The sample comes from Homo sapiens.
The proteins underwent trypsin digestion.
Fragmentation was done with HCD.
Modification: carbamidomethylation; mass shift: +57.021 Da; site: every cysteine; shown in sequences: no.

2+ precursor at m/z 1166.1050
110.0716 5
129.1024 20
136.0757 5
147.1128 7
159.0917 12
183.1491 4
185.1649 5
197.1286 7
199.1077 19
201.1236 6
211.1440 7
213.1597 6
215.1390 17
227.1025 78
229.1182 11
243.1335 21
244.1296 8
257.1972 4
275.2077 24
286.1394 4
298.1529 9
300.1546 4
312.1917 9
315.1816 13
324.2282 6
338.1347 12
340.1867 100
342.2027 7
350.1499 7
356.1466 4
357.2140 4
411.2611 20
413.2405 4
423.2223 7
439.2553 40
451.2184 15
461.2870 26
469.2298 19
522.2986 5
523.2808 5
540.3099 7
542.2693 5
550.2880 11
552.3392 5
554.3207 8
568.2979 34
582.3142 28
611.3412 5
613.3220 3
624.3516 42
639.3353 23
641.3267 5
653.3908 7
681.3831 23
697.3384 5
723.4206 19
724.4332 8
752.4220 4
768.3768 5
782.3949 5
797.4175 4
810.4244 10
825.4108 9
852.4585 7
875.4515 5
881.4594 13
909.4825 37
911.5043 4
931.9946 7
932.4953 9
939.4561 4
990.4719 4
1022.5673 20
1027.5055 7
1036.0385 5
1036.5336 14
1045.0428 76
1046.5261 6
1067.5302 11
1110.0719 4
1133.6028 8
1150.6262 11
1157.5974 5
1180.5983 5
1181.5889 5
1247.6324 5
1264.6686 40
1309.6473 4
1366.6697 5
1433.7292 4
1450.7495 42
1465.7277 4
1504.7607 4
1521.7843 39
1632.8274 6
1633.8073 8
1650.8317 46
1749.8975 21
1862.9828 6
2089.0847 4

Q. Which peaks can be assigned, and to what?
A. 147.1128 y1 | 275.2077 y2 | 461.2870 y3 | 624.3516 y4 | 723.4206 y5 | 852.4585 y6 | 909.4825 y7 | 1022.5673 y8 | 1150.6262 y9 | 1264.6686 y10 | 1450.7495 y11 | 1521.7843 y12 | 1650.8317 y13 | 1749.8975 y14 | 875.4515 y14^2 | 1862.9828 y15 | 931.9946 y15^2 | 2089.0847 y17 | 1045.0428 y17^2 | 243.1335 b2 | 340.1867 b3 | 469.2298 b4 | 582.3142 b5 | 681.3831 b6 | 810.4244 b7 | 881.4594 b8 | 1181.5889 b10 | 1309.6473 b11 | 129.1024 y1-H2O | 257.1972 y2-H2O | 1133.6028 y9-NH3 | 1247.6324 y10-NH3 | 1433.7292 y11-NH3 | 1504.7607 y12-NH3 | 1632.8274 y13-H2O | 1633.8073 y13-NH3 | 1036.0385 y17-H2O^2 | 1036.5336 y17-NH3^2 | 451.2184 b4-H2O | 215.1390 a2 | 312.1917 a3 | 554.3207 a5 | 653.3908 a6 | 1157.5974 p-NH3^2 | 185.1649 internal-LV-CO | 199.1077 internal-EP-CO | 201.1236 internal-VE-CO | 213.1597 internal-LV | 227.1025 internal-EP | 229.1182 internal-VE | 286.1394 internal-GEV | 300.1546 internal-VEA | 315.1816 internal-WK | 338.1347 internal-EPE-H2O | 342.2027 internal-ELV | 350.1499 internal-YW | 356.1466 internal-EPE | 413.2405 internal-LVEA | 439.2553 internal-PELV | 542.2693 internal-WNQL | 568.2979 internal-PELVE | 639.3353 internal-PELVEA | 136.0757 immonium Y | 159.0917 immonium W | 932.4953 y15^2 isotope

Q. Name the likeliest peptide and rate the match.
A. LEPELVEAWNQLGEVYWKK, 99%

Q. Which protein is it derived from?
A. Tetratricopeptide repeat protein 5 (TTC5, Q8N0Z6), residues 98 to 116.

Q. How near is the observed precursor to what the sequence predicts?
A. The m/z should be 1166.1046 in theory, so the error is +0.3 ppm.